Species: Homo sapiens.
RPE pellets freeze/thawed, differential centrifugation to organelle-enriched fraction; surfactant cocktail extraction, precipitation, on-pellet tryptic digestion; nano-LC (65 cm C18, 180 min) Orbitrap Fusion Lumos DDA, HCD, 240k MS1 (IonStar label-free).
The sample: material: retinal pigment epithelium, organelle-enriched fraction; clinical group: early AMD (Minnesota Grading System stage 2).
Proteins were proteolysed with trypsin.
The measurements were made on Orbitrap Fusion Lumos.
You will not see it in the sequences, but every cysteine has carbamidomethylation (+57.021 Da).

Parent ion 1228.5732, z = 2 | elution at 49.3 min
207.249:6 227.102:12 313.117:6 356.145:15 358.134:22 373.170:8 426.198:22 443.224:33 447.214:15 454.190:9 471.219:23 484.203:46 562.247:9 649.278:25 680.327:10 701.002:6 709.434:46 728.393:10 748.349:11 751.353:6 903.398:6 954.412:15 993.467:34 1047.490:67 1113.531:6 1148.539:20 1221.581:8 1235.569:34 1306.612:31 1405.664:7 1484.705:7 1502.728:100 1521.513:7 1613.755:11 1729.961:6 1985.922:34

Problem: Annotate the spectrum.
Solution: [(447.214, "y4"), (562.247, "y5 +D"), (649.278, "y6 +S"), (748.349, "y7 +V"), (1047.490, "y10 +PTT"), (1148.539, "y11 +T"), (1235.569, "y12 +S"), (1306.612, "y13 +A"), (1405.664, "y14 +V"), (1502.728, "y15 +P"), (1985.922, "y19"), (993.467, "y19^2"), (358.134, "b4"), (471.219, "b5 +I"), (954.412, "b9"), (1221.581, "b12 +PVA"), (373.170, "y3-NH3"), (1484.705, "y15-H2O"), (1613.755, "y16-NH3"), (454.190, "b5-NH3"), (443.224, "a5"), (227.102, "internal PE"), (356.145, "internal PEE"), (484.203, "internal PEEQ"), (680.327, "internal PEEQPV")]

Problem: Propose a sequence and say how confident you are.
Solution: AGDNIPEEQPVASTPTTVSDGENK
ID confidence: confident
Competing matches: n/a

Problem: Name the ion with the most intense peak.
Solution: Ion: y15. m/z: 1502.728. Corresponds to the last 15 residues (PVASTPTTVSDGENK), charge 1+.

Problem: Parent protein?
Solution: Thioredoxin-related transmembrane protein 2 (TMX2, Q9Y320), residues 270 to 293.

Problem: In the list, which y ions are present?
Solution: y4, y5, y6, y7, y10, y11, y12, y13, y14, y15 and y19.

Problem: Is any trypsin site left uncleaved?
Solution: It has none.